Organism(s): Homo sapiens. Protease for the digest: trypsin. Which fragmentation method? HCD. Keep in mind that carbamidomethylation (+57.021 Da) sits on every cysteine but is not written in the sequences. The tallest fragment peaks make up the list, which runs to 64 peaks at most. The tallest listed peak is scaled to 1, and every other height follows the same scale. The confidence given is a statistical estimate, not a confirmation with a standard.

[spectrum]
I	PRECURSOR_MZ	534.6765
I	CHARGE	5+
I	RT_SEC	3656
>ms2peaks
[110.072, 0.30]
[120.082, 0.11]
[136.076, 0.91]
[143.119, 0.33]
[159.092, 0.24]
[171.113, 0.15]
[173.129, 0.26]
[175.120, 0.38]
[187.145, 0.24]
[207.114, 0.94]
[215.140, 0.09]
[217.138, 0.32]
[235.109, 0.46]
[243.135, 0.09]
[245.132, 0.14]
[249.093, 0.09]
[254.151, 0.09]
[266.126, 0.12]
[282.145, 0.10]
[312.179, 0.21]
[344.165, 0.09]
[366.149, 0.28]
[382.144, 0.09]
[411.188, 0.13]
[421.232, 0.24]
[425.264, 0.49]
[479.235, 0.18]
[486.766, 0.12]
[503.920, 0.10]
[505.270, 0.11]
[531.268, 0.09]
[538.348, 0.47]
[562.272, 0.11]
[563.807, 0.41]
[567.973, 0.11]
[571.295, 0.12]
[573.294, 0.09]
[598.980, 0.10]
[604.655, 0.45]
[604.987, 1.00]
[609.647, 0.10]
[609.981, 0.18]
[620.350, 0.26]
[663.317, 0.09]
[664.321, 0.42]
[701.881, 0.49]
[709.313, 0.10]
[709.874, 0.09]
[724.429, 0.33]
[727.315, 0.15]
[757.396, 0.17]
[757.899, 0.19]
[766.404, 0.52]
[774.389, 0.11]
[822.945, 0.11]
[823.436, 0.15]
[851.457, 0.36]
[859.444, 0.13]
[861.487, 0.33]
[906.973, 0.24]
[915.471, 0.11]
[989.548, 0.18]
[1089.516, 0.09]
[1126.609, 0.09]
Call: AYMLM[Oxidation]TLQGLEYLHQHWILHR
Assignment confidence: fairly high, 95%
Molecular formula: C123H185N33O30S2; Calculated monoisotopic mass: 2668.3407 Da; Mass error: +2.0 ppm; Intensity explained: 71%; Backbone bonds with an ion: 17 of 20; Protein's organism: Homo sapiens; Neutral mass: 2668.346 Da; Order taken from the database: A1-Y2, M5-T6, L7-Q8
Ions assigned: imm H = 110.07; imm Y = 136.08; internal GL-28 = 143.12; imm W = 159.09; internal GL = 171.11; y1 = 175.12; internal TL-28 = 187.15; a2 = 207.11; internal TL = 215.14; internal ML-28 = 217.14; b2 = 235.11; internal LE = 243.14; internal ML = 245.13; internal M[Oxidation]T = 249.09; internal HQ = 266.13; y2 = 312.18; b3 = 366.15; y3 = 425.26; b4 = 479.24; y7-17^2 = 486.77; parent-17^5 = 531.27; y4 = 538.35; b5-64 = 562.27; y8^2 = 563.81; y13^3 = 567.97; y9^2 = 620.35; b6-64 = 663.32; y10^2 = 701.88; b6-18 = 709.31; y5 = 724.43; b6 = 727.32; y11-18^2 = 757.40; y11-18^2+i = 757.90; y11^2 = 766.40; y12^2 = 822.95; y13^2 = 851.46; y6 = 861.49; y14-17^2 = 906.97; y7 = 989.55; y8 = 1126.61